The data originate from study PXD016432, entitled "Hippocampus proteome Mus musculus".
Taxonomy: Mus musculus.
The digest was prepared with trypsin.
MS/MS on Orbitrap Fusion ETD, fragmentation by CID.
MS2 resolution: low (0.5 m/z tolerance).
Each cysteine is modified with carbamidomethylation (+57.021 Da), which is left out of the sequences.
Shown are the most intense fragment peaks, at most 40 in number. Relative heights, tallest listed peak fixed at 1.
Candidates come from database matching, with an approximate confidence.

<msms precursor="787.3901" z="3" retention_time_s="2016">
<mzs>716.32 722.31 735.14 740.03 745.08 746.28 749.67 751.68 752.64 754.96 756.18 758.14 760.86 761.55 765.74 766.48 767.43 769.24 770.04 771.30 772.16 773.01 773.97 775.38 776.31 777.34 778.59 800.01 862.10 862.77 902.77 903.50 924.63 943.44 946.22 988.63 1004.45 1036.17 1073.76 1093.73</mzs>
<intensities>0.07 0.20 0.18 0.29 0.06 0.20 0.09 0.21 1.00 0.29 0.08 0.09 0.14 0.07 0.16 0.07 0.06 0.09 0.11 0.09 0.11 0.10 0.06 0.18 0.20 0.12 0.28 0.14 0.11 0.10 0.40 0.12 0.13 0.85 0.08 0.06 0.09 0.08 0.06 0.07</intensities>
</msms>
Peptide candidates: unidentified
Neutral mass: 2359.148 Da